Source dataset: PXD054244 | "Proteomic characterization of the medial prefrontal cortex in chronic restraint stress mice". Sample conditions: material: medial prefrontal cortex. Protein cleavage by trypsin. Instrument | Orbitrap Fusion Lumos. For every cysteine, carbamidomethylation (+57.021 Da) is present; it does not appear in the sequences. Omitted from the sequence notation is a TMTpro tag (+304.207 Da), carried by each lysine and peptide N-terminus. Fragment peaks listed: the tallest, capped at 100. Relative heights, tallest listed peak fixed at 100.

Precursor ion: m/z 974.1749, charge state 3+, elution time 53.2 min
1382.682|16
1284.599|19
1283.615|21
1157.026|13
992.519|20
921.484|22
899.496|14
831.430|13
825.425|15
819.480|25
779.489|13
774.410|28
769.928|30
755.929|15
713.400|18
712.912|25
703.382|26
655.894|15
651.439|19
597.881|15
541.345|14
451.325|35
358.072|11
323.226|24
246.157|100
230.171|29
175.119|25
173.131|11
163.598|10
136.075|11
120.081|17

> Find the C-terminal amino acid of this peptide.
R, that is, arginine.

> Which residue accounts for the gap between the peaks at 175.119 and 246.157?
Peak-to-peak difference 71.038; matches alanine (A), residue mass 71.037.

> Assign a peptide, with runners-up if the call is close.
KICALDDNVCMAFAGLTADAR
Estimated probability: 99%
Alternatives: none

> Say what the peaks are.
175.119	y1
246.157	y2
703.382	y7
774.410	y8
921.484	y9
992.519	y10
1382.682	y13
541.345	b4^2
597.881	b5^2
712.912	b7^2
769.928	b8^2
899.496	b10^2
120.081	imm(F)

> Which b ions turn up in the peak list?
b4, b5, b7, b8 and b10.

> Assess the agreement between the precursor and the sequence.
Compared with the calculated m/z (974.1707), the error amounts to +4.3 ppm.